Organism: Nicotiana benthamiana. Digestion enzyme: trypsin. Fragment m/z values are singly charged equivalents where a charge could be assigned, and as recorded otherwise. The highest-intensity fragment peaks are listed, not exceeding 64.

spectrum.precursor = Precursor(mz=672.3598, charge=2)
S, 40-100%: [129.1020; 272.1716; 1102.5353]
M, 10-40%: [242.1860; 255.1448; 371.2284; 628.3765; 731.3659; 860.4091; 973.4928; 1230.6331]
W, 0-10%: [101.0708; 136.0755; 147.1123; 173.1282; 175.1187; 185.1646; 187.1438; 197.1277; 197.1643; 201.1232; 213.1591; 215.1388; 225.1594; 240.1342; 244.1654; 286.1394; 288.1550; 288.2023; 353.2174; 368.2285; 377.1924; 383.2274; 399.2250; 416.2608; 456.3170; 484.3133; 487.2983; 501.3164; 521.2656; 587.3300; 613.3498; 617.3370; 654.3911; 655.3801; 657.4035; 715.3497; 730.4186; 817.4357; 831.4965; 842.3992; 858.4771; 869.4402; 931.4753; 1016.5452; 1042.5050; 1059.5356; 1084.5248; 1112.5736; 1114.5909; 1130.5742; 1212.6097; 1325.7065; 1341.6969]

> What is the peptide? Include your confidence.
LKEIEDEAGALR (99%)

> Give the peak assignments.
y1 (175.1187) | y2 (288.2023) | y4 (416.2608) | y5 (487.2983) | y7 (731.3659) | y8 (860.4091) | y9 (973.4928) | y10 (1102.5353) | y11 (1230.6331) | b2 (242.1860) | b3 (371.2284) | b4 (484.3133) | b5 (613.3498) | y8-H2O (842.3992) | y10-H2O (1084.5248) | y11-H2O (1212.6097) | b2-NH3 (225.1594) | b3-H2O (353.2174) | a4 (456.3170)

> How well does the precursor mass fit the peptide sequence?
Theory gives m/z 672.3619; the error is then -3.1 ppm.

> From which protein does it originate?
Polyadenylate-binding protein 2-like (LOC104215858, A0A1U7VQB0, Nicotiana sylvestris), residues 56 to 67; it is shared, with other genes numbering 1.